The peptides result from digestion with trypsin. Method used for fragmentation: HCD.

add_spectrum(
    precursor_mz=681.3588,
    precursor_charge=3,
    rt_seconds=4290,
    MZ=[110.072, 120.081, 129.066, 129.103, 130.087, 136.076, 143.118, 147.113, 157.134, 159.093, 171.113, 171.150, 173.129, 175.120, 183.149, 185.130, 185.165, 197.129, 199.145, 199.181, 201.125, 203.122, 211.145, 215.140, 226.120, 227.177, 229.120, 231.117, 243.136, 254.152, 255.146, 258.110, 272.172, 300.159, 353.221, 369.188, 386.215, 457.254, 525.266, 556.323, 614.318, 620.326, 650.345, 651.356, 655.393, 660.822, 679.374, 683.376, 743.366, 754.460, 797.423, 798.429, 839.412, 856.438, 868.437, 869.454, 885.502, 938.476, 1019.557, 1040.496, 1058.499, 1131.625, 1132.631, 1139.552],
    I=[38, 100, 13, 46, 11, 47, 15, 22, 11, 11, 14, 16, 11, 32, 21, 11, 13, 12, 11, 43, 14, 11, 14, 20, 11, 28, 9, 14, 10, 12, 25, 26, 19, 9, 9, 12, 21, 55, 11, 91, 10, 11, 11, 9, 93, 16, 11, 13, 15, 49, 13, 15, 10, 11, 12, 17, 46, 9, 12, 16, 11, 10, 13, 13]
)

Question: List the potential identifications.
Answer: AGELTAAELDSVMVVVANPR - 0.99

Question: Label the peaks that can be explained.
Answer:
129.07: b2
143.12: int(VA-28)
171.11: int(VA)
171.15: int(VV-28)
175.12: y1
197.13: int(LT-18)
199.15: int(VV)
201.13: int(LD-28)
203.12: int(VM-28)
215.14: int(LT)
229.12: int(LD)
231.12: int(VM)
243.14: int(EL)
255.15: y2-17
258.11: b3
272.17: y2
300.16: int(GEL)
369.19: y3-17
386.22: y3
457.25: y4
525.27: b6-18
556.32: y5
614.32: b7
655.39: y6
743.37: b8
754.46: y7
856.44: b9
885.50: y8
1040.50: b11-18
1058.50: b11
1139.55: b12-18

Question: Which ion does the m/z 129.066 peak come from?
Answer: At m/z 129.066: b2, corresponding to the first 2 residues (AG), charge 1+.